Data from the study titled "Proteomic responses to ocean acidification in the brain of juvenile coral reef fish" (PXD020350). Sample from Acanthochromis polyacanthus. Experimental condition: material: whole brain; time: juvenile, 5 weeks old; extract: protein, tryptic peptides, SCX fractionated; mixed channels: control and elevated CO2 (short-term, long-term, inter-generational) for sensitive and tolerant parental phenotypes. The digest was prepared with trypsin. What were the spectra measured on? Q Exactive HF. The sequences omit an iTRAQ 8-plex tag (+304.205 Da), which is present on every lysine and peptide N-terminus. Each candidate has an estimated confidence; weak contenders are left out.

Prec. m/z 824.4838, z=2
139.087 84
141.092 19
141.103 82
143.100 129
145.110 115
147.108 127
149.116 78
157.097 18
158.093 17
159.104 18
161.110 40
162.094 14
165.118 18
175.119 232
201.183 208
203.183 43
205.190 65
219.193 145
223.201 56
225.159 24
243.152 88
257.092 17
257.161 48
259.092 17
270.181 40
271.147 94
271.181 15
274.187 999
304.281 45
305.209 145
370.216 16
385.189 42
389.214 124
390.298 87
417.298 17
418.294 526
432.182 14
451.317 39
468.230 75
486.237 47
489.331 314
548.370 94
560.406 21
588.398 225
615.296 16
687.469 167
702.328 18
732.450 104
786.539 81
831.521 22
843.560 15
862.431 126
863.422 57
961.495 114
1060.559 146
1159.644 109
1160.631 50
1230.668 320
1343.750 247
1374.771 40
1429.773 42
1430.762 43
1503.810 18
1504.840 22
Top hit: IAVVVGTVTDDVR
Confidence: secure
Modified residues: only the fixed ones; Molecular formula: C65[13C]7H126N19[15N]O23; Monoisotopic mass: 1646.9510 Da; Mass error: +1.2 ppm; Explained intensity: 62%; Backbone bonds with an ion: 9 of 12; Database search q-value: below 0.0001; Precursor neutral mass: 1646.953 Da; Order not fixed by the main ion series: T7-D10
What each peak is:
139.087 84 ?
141.092 19 ?
141.103 82 ?
143.100 129 ?
145.110 115 ?
147.108 127 ?
149.116 78 ?
157.097 18 VG internal
158.093 17 y1-NH3+
159.104 18 ?
161.110 40 ?
162.094 14 ?
165.118 18 ?
175.119 232 y1+
201.183 208 ?
203.183 43 ?
205.190 65 ?
219.193 145 ?
223.201 56 ?
225.159 24 ?
243.152 88 ?
257.092 17 ?
257.161 48 y2-NH3+
259.092 17 ?
270.181 40 AVV internal
271.147 94 ?
271.181 15 ?
274.187 999 y2+
304.281 45 ?
305.209 145 whole tag
370.216 16 ?
385.189 42 ?
389.214 124 y3+
390.298 87 a1+
417.298 17 ?
418.294 526 b1+
432.182 14 ?
451.317 39 ?
468.230 75 ?
486.237 47 y4-H2O+
489.331 314 b2+
548.370 94 ?
560.406 21 a3+
588.398 225 b3+
615.296 16 ?
687.469 167 b4+
702.328 18 ?
732.450 104 ?
786.539 81 b5+
831.521 22 ?
843.560 15 b6+
862.431 126 y8+
863.422 57 ?
961.495 114 y9+
1060.559 146 y10+
1159.644 109 y11+
1160.631 50 ?
1230.668 320 y12+
1343.750 247 ?
1374.771 40 b11+
1429.773 42 ?
1430.762 43 ?
1503.810 18 ?
1504.840 22 ?